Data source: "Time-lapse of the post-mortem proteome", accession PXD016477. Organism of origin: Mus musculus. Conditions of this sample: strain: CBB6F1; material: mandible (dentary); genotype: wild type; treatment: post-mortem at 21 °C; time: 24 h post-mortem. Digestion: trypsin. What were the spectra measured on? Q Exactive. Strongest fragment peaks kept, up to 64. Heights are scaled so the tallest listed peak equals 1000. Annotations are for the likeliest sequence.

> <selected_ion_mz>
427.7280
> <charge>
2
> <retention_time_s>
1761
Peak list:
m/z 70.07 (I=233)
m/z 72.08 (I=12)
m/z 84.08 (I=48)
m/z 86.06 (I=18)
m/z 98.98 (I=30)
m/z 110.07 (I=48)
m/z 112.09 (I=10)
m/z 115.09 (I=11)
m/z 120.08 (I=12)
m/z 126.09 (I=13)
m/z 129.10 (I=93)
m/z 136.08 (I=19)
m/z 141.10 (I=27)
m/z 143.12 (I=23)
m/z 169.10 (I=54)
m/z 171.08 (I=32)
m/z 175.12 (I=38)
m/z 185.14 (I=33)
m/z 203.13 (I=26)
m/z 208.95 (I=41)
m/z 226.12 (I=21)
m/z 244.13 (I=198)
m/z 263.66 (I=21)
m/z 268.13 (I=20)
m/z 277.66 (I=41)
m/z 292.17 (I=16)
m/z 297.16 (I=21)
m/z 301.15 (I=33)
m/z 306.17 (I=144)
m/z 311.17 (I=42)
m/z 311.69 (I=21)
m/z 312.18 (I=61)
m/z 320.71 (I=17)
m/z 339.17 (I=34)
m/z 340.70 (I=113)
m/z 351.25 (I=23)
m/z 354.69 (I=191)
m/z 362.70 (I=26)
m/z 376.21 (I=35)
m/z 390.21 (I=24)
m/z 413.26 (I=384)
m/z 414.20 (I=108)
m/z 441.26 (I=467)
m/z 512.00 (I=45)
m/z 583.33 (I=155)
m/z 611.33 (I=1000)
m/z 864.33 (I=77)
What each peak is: 84.08 imm(K-NH3), 110.07 imm(H), 112.09 imm(R-NH3), 175.12 y1, 226.12 b2-H2O, 244.13 b2, 277.66 y4^2+, 297.16 y5-H2O^2+, 301.15 b3, 306.17 y5^2+, 312.18 y2, 611.33 y5
Leading candidate: KDGEIHR
Confidence: 0.60
Other contenders: DKVAEHR (0.05)